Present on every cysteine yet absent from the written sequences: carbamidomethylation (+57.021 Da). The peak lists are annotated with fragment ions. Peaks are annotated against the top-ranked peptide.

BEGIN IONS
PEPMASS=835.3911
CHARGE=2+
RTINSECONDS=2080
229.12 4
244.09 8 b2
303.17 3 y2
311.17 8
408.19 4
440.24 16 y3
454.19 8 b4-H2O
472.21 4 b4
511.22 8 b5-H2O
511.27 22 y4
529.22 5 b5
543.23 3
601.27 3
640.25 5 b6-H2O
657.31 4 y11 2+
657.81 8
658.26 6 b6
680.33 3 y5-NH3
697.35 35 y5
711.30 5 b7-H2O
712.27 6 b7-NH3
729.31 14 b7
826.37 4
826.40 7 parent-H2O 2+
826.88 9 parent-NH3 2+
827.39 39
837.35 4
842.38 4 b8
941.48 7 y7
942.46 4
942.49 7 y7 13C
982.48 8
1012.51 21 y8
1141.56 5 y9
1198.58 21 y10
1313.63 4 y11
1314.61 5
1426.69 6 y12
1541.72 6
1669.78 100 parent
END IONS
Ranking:
- ENIDGEALMWAHQR (0.99)
Formula: C71H108N22O23S; Precursor mass error: -0.1 ppm; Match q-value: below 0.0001; Taxon: Caulobacter vibrioides; Measured neutral mass: 1668.768 Da; Order taken from the database: E1-N2, Q13-R14

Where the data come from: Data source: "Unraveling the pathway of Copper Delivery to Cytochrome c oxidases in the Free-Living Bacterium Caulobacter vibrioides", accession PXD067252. The sample analysed here came from Caulobacter vibrioides NA1000. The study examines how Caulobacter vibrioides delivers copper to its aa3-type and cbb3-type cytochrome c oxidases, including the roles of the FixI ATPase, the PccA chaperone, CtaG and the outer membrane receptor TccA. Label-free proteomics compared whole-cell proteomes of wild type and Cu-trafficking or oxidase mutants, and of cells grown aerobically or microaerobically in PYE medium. Experimental condition: strain: NA1000; material: whole cells. Peptides were generated by digestion with trypsin. Data acquired on timsTOF Pro.